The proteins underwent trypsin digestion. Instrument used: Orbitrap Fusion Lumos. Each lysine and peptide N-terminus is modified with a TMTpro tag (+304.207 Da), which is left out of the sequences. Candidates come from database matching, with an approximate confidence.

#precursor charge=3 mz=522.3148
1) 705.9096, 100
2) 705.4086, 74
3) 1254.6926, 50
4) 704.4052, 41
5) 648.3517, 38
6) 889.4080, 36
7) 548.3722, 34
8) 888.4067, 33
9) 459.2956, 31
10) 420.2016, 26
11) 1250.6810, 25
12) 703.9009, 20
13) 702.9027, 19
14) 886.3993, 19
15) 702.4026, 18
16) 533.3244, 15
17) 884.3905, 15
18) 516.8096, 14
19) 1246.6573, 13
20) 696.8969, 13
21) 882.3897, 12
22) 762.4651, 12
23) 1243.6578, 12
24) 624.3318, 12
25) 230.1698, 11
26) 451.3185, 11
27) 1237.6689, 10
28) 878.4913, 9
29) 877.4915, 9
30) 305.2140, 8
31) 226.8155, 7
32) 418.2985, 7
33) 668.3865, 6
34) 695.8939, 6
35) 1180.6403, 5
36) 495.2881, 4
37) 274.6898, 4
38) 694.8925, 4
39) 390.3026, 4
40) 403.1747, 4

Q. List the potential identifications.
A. LDDVNRPK, 0.99

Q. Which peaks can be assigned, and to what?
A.
mz,ion
274.6898,y2^2
305.2140,whole tag
390.3026,a1
418.2985,b1
451.3185,y1
459.2956,y5^2
516.8096,y6^2
533.3244,b2
548.3722,y2
648.3517,b3

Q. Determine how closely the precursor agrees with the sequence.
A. The theoretical m/z is 522.3149, which gives an error of -0.3 ppm.

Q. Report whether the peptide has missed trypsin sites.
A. It has none.